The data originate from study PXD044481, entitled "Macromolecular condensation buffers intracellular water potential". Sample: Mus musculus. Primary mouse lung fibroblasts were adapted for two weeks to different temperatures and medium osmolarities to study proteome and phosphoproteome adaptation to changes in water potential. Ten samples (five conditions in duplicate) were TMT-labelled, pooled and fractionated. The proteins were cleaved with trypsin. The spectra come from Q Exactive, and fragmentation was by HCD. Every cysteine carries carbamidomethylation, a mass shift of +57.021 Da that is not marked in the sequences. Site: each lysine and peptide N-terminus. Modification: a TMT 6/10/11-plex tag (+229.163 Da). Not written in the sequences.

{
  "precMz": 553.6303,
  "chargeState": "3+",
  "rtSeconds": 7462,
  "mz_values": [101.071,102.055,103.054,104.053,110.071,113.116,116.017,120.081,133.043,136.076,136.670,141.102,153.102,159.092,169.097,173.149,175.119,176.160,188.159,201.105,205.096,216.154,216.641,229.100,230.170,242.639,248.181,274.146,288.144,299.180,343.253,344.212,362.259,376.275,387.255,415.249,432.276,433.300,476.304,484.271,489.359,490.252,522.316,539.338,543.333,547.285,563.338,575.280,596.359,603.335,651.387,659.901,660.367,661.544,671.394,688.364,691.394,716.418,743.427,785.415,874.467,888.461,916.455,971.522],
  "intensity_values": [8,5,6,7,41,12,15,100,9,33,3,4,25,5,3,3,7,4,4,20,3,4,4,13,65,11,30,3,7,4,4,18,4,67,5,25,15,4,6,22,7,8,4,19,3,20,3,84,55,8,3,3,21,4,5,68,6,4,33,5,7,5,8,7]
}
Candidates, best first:
1. NACLPMFGYK	0.99
Modifications: only the fixed ones
Chemical formula: C70[13C]8H121N15[15N]2O18S2
Theoretical neutral mass: 1657.8726 Da
Error: -2.1 ppm
Matched intensity: 69%
Cleavages seen: 9 of 9
Neutral mass: 1657.869 Da
Explained peaks:
imm. M	104.053
imm. F	120.081
imm. C(cam)	133.043
imm. Y	136.076
PM-CO internal	201.105
FG internal	205.096
PM internal	229.100
intact tag	230.170
b1	344.212
y1	376.275
a2	387.255
b2	415.249
y2-NH3	522.316
y2	539.338
a3	547.285
b3	575.280
y3	596.359
a4	660.367
b4	688.364
y4	743.427
b5	785.415
y5	874.467
a6	888.461
b6	916.455
y6	971.522